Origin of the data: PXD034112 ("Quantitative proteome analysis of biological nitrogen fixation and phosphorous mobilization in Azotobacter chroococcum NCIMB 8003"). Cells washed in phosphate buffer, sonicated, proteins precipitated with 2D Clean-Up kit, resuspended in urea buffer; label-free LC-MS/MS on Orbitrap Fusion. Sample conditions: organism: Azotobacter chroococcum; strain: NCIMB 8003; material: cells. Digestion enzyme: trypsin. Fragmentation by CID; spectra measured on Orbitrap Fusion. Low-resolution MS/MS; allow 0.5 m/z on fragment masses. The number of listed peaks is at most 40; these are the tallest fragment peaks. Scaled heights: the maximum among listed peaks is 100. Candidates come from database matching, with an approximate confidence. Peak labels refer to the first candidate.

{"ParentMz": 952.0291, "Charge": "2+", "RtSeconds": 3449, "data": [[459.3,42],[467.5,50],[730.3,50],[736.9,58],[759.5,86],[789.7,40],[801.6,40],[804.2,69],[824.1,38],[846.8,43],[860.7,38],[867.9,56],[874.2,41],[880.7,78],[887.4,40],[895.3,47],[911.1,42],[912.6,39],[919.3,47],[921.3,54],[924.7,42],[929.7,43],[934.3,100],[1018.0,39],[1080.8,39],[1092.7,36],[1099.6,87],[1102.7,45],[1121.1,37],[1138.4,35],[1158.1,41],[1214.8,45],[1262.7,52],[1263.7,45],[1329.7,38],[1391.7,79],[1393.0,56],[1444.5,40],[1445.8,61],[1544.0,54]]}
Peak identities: y4 = 459.3; y7 +NLD = 801.6; y8 +K = 929.7; y10 +GL = 1099.6; y11 +Y = 1262.7; y12 +E = 1391.7; y15^2 +AAL = 824.1; b8 = 804.2; b11 +GLK = 1102.7; b13 +NL = 1329.7; b14 +D = 1444.5; b15 +V = 1544.0; y11 isotope = 1263.7
Suggested sequence: AGQAALEYGLKNLDVNVK
Reliability: very strong, 99%
Runners-up: nothing close
PTMs: none; Formula: C84H139N23O27; Theoretical neutral mass: 1902.0211 Da; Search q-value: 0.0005; Observed mass: 1902.044 Da; Order not shown by the fragments: A1-Q3, A4-L6, G9-L10, N12-L13, N16-K18